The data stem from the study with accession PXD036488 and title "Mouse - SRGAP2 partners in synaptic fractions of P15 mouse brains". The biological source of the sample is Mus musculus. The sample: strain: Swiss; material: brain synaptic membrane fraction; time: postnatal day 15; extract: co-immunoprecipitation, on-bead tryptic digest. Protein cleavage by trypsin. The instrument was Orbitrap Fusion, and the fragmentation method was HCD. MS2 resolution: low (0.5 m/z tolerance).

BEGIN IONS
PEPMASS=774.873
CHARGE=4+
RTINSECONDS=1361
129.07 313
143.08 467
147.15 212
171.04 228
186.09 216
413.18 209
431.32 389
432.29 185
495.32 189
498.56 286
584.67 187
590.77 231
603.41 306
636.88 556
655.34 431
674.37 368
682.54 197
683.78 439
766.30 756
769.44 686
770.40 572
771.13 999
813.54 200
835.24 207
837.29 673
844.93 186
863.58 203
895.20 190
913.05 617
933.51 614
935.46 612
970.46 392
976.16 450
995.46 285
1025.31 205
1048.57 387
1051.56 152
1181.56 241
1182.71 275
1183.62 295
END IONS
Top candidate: AVQNSSRHDGKEVDEGDSHLNVQVSNFK
P(correct): 0.99
Chemical formula: C128H202N42O48 | Calculated mass: 3095.4657 Da | Intensity explained: 51% | Bonds covered: 13 of 27 | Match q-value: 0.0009 | Protein match: Metadherin (Mtdh, F6ZQL0) | Species: Mus musculus | Measured neutral mass: 3095.463 Da | Order not fixed by the main ion series: A1-V2, S5-D9, K11-E12, D14-D17, S18-H19, N21-Q23, S25-F27
Marked peaks: 147.15 (y1), 495.32 (y4), 935.46 (y8), 1048.57 (y9), 636.88 (y11^2), 844.93 (y15^2), 682.54 (y18^3), 1051.56 (y19^2), 933.51 (y25^3), 976.16 (y26^3), 171.04 (b2), 413.18 (b4), 995.46 (b9), 498.56 (b9^2), 655.34 (b12^2), 913.05 (b17^2), 1025.31 (b19^2), 683.78 (b19^3), 835.24 (b23^3), 129.07 (y1-18), 143.08 (a2), 590.77 (b11^2 or y16-18^3)